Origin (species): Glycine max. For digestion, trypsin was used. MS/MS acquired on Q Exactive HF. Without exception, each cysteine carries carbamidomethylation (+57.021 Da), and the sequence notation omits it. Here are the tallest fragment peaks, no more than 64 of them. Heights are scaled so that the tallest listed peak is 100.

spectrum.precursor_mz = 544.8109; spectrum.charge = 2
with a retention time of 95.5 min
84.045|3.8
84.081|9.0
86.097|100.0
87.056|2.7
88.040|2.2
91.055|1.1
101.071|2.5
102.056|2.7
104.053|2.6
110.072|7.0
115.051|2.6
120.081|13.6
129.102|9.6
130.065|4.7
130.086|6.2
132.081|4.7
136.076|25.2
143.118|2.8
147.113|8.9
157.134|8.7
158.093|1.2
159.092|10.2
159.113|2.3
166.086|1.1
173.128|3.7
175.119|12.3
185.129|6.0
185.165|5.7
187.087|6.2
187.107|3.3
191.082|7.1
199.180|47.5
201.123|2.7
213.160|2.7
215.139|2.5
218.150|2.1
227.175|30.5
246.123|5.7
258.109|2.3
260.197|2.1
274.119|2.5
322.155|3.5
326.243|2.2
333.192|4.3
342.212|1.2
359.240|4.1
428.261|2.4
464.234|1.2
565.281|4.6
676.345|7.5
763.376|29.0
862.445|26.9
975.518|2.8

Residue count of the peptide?
Peptide length = 10 residues.

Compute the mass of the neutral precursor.
Using (m/z − 1.00728) × 2, the mass is 1087.607 Da.

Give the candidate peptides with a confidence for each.
LLVSMGEALR (almost certain, 99%)

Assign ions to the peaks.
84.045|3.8 imm E-H2O
84.081|9.0 ?
86.097|100.0 imm L/I
87.056|2.7 ?
88.040|2.2 ?
91.055|1.1 ?
101.071|2.5 ?
102.056|2.7 imm E
104.053|2.6 imm M
110.072|7.0 ?
115.051|2.6 ?
120.081|13.6 ?
129.102|9.6 ?
130.065|4.7 ?
130.086|6.2 ?
132.081|4.7 ?
136.076|25.2 ?
143.118|2.8 ?
147.113|8.9 ?
157.134|8.7 internal-AL-CO
158.093|1.2 y1-NH3
159.092|10.2 ?
159.113|2.3 internal-VS-CO
166.086|1.1 ?
173.128|3.7 ?
175.119|12.3 y1
185.129|6.0 internal-AL
185.165|5.7 internal-LV-CO
187.087|6.2 ?
187.107|3.3 internal-VS
191.082|7.1 ?
199.180|47.5 a2
201.123|2.7 ?
213.160|2.7 internal-LV
215.139|2.5 ?
218.150|2.1 ?
227.175|30.5 b2
246.123|5.7 ?
258.109|2.3 internal-GEA
260.197|2.1 ?
274.119|2.5 ?
322.155|3.5 ?
326.243|2.2 b3
333.192|4.3 ?
342.212|1.2 y3-NH3
359.240|4.1 y3
428.261|2.4 ?
464.234|1.2 ?
565.281|4.6 ?
676.345|7.5 y6
763.376|29.0 y7
862.445|26.9 y8
975.518|2.8 ?

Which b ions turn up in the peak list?
b2 and b3.

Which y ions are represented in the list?
y1, y3, y6, y7 and y8.

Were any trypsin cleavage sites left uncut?
No.